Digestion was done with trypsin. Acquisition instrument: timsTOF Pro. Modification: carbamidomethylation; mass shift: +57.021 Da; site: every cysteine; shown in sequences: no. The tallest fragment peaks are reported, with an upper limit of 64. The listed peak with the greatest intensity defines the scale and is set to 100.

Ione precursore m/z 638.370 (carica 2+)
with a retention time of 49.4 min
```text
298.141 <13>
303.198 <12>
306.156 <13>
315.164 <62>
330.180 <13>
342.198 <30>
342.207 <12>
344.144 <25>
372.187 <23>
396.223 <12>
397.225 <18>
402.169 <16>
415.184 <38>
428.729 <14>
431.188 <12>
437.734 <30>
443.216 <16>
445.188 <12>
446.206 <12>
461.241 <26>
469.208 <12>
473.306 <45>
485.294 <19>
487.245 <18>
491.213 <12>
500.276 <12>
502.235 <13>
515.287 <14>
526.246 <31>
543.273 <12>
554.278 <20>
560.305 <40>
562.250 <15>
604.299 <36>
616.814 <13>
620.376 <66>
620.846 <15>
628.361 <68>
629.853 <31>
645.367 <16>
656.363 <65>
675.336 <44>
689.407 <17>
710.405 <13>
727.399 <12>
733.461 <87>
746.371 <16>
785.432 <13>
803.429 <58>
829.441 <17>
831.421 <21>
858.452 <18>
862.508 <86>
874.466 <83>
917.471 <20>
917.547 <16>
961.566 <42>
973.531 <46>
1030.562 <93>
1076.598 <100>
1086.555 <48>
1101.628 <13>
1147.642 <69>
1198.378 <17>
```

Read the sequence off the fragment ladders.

Taking the precursor at m/z 638.370 with its charge of 2+, we get a neutral mass of 1274.725 Da.

The y series is read from the C-terminus and starts from water plus a proton (19.018):
y 303.198: +284.180 = tentatively K + R, order unknown
y 473.306: +170.108 = tentatively A + V, or G + L/I, order unknown
y 620.376: +147.070 = F
y 733.461: +113.085 = L/I
y 862.508: +129.047 = E
y 961.566: +99.058 = V
y 1076.598: +115.032 = D
y 1147.642: +71.044 = A
MH+ exceeds the last y ion by 128.09, corresponding to K

Start at 1.007 (a proton) and follow the b series from the N-terminus:
b 315.164: +314.157 = tentatively K + W, or Q + W, order unknown
b 543.273: +228.109 = tentatively D + L/I, or E + V, or M + P, order unknown
b 656.363: +113.090 = L/I
b 803.429: +147.066 = F
b 874.466: +71.037 = A
b 973.531: +99.065 = V
b 1030.562: +57.031 = G
From the final b ion to the full peptide (MH+, water subtracted): 227.16 = tentatively K + V, order unknown

Together the steps give KADVELFAVG[227.16 Da], with each open stretch written as its mass. Leu and Ile weigh the same, so both are written L.

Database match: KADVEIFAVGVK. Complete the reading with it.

227.16 = VK (calculated 227.163)
Its calculated mass is 1274.723 Da, and the precursor gives 1274.725.

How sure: confident
Ion assignments: y3 (303.20); y5 (473.31); y6 (620.38); y7 (733.46); y8 (862.51); y9 (961.57); y10 (1076.60); y11 (1147.64); b3 (315.16); b5 (543.27); b6 (656.36); b7 (803.43); b8 (874.47); b8++ (437.73); b9 (973.53); b10 (1030.56); b3-NH3 (298.14); b4-H2O (396.22); b5-NH3 (526.25); b7-H2O (785.43); b8-H2O++ (428.73); parent-NH3++ (629.85); int. DVE (344.14); int. ADVE (415.18); int. EIFA (461.24)